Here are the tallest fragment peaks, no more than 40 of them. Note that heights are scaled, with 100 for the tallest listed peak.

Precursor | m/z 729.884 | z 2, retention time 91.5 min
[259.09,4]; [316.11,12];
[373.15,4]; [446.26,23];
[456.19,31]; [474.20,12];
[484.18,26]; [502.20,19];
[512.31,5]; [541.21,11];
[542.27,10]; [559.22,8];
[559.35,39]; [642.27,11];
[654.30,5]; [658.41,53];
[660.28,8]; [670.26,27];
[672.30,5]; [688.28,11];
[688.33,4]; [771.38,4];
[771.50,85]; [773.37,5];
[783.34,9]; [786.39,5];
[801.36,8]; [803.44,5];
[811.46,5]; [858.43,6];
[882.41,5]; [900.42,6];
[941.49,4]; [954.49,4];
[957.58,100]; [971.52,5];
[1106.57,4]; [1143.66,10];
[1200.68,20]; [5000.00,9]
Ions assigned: y4+ at 446.26, y5+ +I at 559.35, y6+ +V at 658.41, y7+ +L at 771.50, y8+ +W at 957.58, y9+ +W at 1143.66, y10+ +G at 1200.68, b2+ +EE at 259.09, b3+ +G at 316.11, b4+ +W at 502.20, b5+ +W at 688.28, b6+ +L at 801.36, b7+ +V at 900.42, b4-H2O+ at 484.18, b5-H2O+ at 670.26, b6-H2O+ at 783.34, b7-H2O+ at 882.41, a4+ at 474.20, a5+ at 660.28, int(EGW) at 373.15
Top hit: EEGWWLVIGELK
Match probability: 0.99
Modifications: none
Chemical formula: C70H103N15O19
Theoretical neutral mass: 1457.7555 Da
Explained intensity: 76%
Backbone bonds with an ion: 7 of 11
Observed mass: 1457.753 Da
Order taken from the database: G9-K12

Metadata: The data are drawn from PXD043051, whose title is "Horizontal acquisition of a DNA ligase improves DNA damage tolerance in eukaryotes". This one is from Adineta vaga. Sample details: material: whole animal soluble protein extract. Proteins were cut into peptides with trypsin. Spectra from timsTOF Pro.